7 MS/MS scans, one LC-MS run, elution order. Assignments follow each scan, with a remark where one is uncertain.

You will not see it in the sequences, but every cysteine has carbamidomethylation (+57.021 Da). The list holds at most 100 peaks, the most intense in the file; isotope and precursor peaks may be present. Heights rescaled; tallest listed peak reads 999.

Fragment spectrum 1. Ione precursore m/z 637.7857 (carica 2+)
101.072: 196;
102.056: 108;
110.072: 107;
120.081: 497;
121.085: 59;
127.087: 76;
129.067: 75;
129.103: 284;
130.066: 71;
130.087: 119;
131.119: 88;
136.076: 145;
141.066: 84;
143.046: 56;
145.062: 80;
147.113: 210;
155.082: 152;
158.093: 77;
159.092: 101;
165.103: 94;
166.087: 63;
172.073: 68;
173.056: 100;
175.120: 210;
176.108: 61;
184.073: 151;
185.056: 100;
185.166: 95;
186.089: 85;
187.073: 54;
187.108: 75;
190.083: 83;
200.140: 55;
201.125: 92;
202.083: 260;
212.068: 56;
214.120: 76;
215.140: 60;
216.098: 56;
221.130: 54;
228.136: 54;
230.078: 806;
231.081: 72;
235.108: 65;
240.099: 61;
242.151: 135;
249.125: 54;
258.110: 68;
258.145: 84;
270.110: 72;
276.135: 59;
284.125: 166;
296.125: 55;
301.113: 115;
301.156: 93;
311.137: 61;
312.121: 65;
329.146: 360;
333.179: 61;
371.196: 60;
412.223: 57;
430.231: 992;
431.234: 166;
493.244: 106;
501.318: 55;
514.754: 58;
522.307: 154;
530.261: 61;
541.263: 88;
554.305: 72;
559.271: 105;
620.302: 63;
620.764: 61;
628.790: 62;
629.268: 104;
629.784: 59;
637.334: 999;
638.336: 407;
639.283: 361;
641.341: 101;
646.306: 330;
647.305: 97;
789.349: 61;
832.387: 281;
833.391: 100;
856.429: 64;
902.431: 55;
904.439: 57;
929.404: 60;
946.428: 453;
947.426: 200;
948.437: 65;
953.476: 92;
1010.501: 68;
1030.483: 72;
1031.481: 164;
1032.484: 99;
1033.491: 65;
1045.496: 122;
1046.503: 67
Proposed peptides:
1. NDVNWSQ(+0.98)PGEK (very high)
Modifications: deamidation on Q7
Matched peaks: 147.113 y1, 333.179 y3, 430.231 y4, 559.271 y5, 646.306 y6, 832.387 y7, 946.428 y8, 1045.496 y9, 230.078 b2, 329.146 b3, 629.268 b5, 129.103 y1-H2O, 130.087 y1-NH3, 258.145 y2-H2O, 412.223 y4-H2O, 541.263 y5-H2O, 929.404 y8-NH3, 212.068 b2-H2O, 311.137 b3-H2O, 312.121 b3-NH3, 202.083 a2, 628.790 prec-H2O++, 127.087 internal PG-CO, 155.082 internal PG, 187.073 internal GE, 214.120 internal VN, 284.125 internal Q(+0.98)PG, 102.056 imm(E), 159.092 imm(W), 231.081 b2 13C, 431.234 y4 13C, 647.305 y6 13C, 833.391 y7 13C, 947.426 y8 13C, 948.437 y8 13C2, 1046.503 y9 13C

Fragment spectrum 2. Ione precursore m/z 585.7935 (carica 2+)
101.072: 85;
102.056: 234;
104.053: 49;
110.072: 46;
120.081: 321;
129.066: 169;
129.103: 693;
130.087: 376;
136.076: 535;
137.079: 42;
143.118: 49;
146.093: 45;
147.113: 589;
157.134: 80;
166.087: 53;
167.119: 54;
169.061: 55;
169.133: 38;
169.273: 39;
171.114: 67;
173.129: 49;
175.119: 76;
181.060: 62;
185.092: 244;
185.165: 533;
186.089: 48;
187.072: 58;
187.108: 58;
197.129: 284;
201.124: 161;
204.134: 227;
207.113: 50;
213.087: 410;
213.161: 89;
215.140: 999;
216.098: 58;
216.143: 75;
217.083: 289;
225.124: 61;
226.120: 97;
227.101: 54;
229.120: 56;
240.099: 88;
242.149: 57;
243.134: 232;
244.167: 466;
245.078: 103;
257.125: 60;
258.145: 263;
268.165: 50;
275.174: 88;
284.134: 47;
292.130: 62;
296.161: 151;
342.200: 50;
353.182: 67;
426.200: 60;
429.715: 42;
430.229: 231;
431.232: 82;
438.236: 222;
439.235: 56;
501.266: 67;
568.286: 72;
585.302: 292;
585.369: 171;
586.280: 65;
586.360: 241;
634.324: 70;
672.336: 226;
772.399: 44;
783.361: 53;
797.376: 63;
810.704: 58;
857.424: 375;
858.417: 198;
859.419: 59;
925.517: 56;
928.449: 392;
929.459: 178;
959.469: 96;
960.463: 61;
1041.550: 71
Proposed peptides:
1. Q(+0.98)LAGQSFYQK (very high)
Modifications: deamidation on Q1
Matched peaks: 147.113 y1, 275.174 y2, 438.236 y3, 672.336 y5, 857.424 y7, 928.449 y8, 1041.550 y9, 243.134 b2, 129.103 y1-H2O, 130.087 y1-NH3, 258.145 y2-NH3, 568.286 y4-NH3, 783.361 y6-NH3, 225.124 b2-H2O, 296.161 b3-H2O, 353.182 b4-H2O, 102.056 a1, 215.140 a2, 129.066 internal AG, 186.089 internal GQ, 216.098 internal QS, 242.149 internal LAG, 257.125 internal AGQ, 292.130 internal YQ, 101.072 imm(Q), 120.081 imm(F), 136.076 imm(Y), 137.079 imm(Y) 13C, 216.143 a2 13C, 439.235 y3 13C, 929.459 y8 13C

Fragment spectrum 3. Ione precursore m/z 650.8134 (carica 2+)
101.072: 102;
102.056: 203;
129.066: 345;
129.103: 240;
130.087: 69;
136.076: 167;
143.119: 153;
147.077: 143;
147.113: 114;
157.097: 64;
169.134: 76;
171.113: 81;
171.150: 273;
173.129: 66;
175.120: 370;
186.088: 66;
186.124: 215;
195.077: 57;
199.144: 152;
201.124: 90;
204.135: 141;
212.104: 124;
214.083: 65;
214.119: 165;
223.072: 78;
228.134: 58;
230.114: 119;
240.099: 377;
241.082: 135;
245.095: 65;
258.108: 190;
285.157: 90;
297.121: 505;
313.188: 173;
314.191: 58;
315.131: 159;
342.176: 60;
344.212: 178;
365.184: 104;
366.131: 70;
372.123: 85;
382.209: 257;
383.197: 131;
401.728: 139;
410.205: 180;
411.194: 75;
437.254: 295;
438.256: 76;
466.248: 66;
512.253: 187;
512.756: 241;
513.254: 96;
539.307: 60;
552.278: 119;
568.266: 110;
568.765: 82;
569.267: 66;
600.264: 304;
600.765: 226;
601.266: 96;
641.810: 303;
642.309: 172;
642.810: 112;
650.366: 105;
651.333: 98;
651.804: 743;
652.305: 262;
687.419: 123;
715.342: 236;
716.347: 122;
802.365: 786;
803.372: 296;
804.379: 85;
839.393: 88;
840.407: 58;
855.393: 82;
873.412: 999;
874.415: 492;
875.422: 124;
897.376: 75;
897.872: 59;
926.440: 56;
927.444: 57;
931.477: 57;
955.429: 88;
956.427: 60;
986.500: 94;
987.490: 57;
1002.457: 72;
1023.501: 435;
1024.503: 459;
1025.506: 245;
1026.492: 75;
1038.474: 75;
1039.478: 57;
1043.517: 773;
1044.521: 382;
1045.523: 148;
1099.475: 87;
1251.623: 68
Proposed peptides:
1. Q(+0.98)QGLASYDYVR (moderate)
2. QQ(+0.98)GLASYDYVR (very low)
The fragments leave the site open.
Matched peaks for the leading candidate: 175.120 y1, 437.254 y3, 552.278 y4, 715.342 y5, 802.365 y6, 873.412 y7, 986.500 y8, 1043.517 y9, 258.108 b2, 315.131 b3, 855.393 y7-H2O, 1026.492 y9-NH3, 240.099 b2-H2O, 241.082 b2-NH3, 297.121 b3-H2O, 410.205 b4-H2O, 411.194 b4-NH3, 568.266 b6-H2O, 102.056 a1, 230.114 a2, 641.810 prec-H2O++, 143.119 internal GL-CO, 171.113 internal GL, 186.088 internal QG, 366.131 internal SYD, 101.072 imm(Q), 136.076 imm(Y), 438.256 y3 13C, 569.267 b6-H2O 13C, 642.309 prec-H2O++ 13C, 642.810 prec-H2O++ 13C2, 716.347 y5 13C, 803.372 y6 13C, 804.379 y6 13C2, 874.415 y7 13C, 875.422 y7 13C2, 1044.521 y9 13C, 1045.523 y9 13C2

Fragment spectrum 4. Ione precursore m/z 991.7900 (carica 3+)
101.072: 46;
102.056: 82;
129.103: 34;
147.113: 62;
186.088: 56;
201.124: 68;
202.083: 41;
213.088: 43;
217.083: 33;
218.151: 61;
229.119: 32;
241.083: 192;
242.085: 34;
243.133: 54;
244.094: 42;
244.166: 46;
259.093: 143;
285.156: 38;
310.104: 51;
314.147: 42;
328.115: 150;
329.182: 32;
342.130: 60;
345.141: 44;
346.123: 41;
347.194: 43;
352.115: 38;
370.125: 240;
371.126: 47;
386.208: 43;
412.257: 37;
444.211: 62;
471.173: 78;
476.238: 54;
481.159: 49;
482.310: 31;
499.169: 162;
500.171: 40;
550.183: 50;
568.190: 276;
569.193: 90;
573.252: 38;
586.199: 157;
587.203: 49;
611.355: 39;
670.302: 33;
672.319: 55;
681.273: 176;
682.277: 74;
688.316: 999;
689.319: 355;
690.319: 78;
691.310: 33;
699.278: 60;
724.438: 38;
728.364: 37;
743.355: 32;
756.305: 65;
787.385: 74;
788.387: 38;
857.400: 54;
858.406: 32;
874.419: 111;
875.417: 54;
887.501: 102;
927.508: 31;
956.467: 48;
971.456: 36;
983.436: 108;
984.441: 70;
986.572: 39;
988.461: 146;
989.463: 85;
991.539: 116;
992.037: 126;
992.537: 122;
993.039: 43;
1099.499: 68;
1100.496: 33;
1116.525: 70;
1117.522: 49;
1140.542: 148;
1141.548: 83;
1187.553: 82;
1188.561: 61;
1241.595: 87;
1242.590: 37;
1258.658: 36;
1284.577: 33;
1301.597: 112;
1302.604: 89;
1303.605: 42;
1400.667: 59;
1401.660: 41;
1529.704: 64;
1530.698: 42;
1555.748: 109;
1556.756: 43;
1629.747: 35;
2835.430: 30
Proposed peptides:
1. Q(+0.98)EEESLGQVTDQVEVNAQNSVPDEEAK (very high)
Modifications: deamidation on Q1
Matched peaks: 147.113 y1, 218.151 y2, 347.194 y3, 476.238 y4, 688.316 y6, 787.385 y7, 874.419 y8, 988.461 y9, 1116.525 y10, 1187.553 y11, 1301.597 y12, 1400.667 y13, 1529.704 y14, 259.093 b2, 129.103 y1-H2O, 201.124 y2-NH3, 329.182 y3-H2O, 573.252 y5-H2O, 670.302 y6-H2O, 857.400 y8-NH3, 1099.499 y10-NH3, 1284.577 y12-NH3, 241.083 b2-H2O, 370.125 b3-H2O, 499.169 b4-H2O, 586.199 b5-H2O, 699.278 b6-H2O, 756.305 b7-H2O, 983.436 b9-H2O, 102.056 a1, 186.088 internal GQ, 202.083 internal NS, 213.088 internal PD, 217.083 internal ES, 229.119 internal VE, 244.094 internal DQ, 285.156 internal GQV, 314.147 internal NAQ, 328.115 internal EES-H2O, 342.130 internal PDE, 345.141 internal TDQ, 346.123 internal EES, 386.208 internal SLGQ, 444.211 internal QVTD, 471.173 internal PDEE, 101.072 imm(Q), 242.085 b2-H2O 13C, 371.126 b3-H2O 13C, 500.171 b4-H2O 13C, 587.203 b5-H2O 13C, 689.319 y6 13C, 690.319 y6 13C2, 788.387 y7 13C, 858.406 y8-NH3 13C, 875.417 y8 13C, 984.441 b9-H2O 13C, 989.463 y9 13C, 1100.496 y10-NH3 13C, 1117.522 y10 13C, 1188.561 y11 13C, 1302.604 y12 13C, 1303.605 y12 13C2, 1401.660 y13 13C, 1530.698 y14 13C

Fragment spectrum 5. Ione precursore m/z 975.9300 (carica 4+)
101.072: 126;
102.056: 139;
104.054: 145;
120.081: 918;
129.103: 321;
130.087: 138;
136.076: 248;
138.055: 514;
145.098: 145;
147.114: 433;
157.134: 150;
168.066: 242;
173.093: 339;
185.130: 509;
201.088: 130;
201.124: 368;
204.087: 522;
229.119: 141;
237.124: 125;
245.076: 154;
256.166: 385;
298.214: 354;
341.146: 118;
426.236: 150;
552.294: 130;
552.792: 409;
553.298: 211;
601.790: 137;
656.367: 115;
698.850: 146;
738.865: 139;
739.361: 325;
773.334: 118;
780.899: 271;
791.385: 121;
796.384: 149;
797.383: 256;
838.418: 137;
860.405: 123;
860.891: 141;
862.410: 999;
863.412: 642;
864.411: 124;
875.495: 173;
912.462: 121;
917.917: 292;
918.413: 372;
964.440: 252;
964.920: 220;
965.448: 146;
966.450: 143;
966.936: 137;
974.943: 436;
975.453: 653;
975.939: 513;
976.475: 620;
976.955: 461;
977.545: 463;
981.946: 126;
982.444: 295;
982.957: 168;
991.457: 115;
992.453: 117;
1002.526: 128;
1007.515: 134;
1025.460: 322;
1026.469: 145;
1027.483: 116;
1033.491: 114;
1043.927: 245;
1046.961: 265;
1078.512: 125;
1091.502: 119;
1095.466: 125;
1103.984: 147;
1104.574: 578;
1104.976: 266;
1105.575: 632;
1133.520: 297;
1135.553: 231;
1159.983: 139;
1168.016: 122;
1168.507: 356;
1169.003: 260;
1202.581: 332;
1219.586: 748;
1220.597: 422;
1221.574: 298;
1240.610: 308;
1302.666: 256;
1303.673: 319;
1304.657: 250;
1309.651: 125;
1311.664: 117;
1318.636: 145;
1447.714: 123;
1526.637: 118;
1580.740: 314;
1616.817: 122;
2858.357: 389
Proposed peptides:
1. TAMSTPHVAEPAENEQDEQDEN(+0.98)GAEASADLRADAMAK (low)
2. TAMSTPHVAEPAENEQDEQDENGAEASADLRADAMAK with an M+1 precursor (very low)
Matched peaks for the leading candidate: 147.114 y1, 738.865 y15++, 796.384 y16++, 860.891 y17++, 918.413 y18++, 982.444 y19++, 1046.961 y20++, 1168.507 y22++, 173.093 b2, 129.103 y1-H2O, 130.087 y1-NH3, 201.124 y2-NH3, 1202.581 y12-NH3, 601.790 y12-NH3++, 1095.466 y21-H2O++, 1159.983 y22-NH3++, 145.098 a2, 101.072 imm(Q), 102.056 imm(E), 104.054 imm(M), 1169.003 y22++ 13C

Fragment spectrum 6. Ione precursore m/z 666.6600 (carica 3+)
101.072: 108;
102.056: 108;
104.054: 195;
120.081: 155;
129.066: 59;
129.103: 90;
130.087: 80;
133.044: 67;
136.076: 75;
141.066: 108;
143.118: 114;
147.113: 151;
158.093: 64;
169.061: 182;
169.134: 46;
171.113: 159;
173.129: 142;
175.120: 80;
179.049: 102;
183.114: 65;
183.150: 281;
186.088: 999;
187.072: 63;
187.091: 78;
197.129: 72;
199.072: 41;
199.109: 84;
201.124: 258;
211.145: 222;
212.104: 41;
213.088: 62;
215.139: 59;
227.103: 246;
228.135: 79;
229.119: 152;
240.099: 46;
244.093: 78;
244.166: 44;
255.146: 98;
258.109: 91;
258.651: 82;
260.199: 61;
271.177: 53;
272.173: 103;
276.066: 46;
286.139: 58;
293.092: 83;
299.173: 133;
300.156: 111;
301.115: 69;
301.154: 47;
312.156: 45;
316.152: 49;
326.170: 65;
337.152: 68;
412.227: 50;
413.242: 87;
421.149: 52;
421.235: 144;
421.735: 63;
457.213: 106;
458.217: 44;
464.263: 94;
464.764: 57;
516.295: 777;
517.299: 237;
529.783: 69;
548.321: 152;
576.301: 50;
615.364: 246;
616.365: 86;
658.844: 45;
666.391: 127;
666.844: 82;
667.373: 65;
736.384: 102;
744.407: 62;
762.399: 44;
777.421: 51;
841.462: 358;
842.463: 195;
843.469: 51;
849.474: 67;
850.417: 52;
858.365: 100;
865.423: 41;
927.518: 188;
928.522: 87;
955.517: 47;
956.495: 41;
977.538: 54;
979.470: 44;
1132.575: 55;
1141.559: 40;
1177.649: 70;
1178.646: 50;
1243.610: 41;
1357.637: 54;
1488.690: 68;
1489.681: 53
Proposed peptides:
1. ANIPIMDTGEN(+0.98)PEVPFPR (low)
2. ANIPIMDTGENPEVPFPR with an M+1 precursor (very low)
3. AN(+0.98)IPIMDTGENPEVPFPR (very low)
Matched peaks for the leading candidate: 175.120 y1, 272.173 y2, 516.295 y4, 258.651 y4++, 615.364 y5, 744.407 y6, 841.462 y7, 421.235 y7++, 956.495 y8, 1243.610 y11, 186.088 b2, 299.173 b3, 255.146 y2-NH3, 412.227 y7-H2O++, 169.061 b2-NH3, 158.093 a2, 271.177 a3, 326.170 internal PEV, 457.213 internal PIMD, 102.056 imm(E), 104.054 imm(M), 120.081 imm(F), 187.091 b2 13C, 421.735 y7++ 13C, 458.217 internal PIMD 13C, 517.299 y4 13C, 616.365 y5 13C, 842.463 y7 13C, 843.469 y7 13C2

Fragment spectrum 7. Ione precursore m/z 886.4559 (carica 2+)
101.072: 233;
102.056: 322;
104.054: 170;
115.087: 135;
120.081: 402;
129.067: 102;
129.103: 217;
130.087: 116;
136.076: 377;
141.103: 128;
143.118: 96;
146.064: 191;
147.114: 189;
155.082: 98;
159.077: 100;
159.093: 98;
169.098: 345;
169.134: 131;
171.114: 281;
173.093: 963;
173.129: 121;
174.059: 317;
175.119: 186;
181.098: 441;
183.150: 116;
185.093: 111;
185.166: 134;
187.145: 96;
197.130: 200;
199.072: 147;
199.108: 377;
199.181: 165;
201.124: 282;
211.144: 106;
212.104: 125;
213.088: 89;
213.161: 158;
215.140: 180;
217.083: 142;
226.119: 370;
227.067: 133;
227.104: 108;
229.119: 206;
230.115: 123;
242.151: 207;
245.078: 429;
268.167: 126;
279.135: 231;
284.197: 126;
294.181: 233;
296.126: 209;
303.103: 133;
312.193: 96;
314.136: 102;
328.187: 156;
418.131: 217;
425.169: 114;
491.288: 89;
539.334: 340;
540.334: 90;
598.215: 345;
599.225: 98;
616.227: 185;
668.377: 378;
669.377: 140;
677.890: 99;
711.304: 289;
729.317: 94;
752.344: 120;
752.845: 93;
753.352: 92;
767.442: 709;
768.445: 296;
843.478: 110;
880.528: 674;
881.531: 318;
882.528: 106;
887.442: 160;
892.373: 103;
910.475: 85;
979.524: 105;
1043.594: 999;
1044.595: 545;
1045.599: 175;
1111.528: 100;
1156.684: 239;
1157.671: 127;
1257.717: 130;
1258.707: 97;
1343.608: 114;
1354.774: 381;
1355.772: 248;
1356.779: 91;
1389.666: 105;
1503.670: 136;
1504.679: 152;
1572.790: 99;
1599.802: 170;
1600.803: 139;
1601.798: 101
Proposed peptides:
1. (+42.01)-MEDPTLYIVERPLPG (very high)
Modifications: acetylation on the N-terminus
Matched peaks: 173.093 y2, 539.334 y5, 668.377 y6, 767.442 y7, 880.528 y8, 1043.594 y9, 1156.684 y10, 1257.717 y11, 1354.774 y12, 677.890 y12++, 174.059 b1, 303.103 b2, 418.131 b3, 616.227 b5, 729.317 b6, 892.373 b7, 1389.666 b11, 1599.802 b13, 155.082 y2-H2O, 268.167 y3-H2O, 598.215 b5-H2O, 711.304 b6-H2O, 146.064 a1, 171.114 internal PT-CO, 181.098 internal PT-H2O, 183.150 internal PL-CO, 185.093 internal DP-CO, 185.166 internal IV-CO, 187.145 internal TL-CO, 197.130 internal TL-H2O, 199.108 internal PT, 201.124 internal VE-CO, 211.144 internal PL, 213.088 internal DP, 213.161 internal IV, 215.140 internal TL, 217.083 internal ED-CO, 227.067 internal ED-H2O, 229.119 internal VE, 245.078 internal ED, 294.181 internal PTL-H2O, 296.126 internal DPT-H2O, 312.193 internal PTL, 314.136 internal DPT, 491.288 internal TLYI, 102.056 imm(E), 104.054 imm(M), 136.076 imm(Y), 540.334 y5 13C, 669.377 y6 13C, 768.445 y7 13C, 881.531 y8 13C, 882.528 y8 13C2, 1044.595 y9 13C, 1045.599 y9 13C2, 1355.772 y12 13C, 1356.779 y12 13C2, 1600.803 b13 13C, 1601.798 b13 13C2

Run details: The sample comes from Homo sapiens. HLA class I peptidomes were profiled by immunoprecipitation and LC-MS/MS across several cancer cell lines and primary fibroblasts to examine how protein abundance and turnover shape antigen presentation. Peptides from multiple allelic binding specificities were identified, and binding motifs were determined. Fragmentation technique: HCD.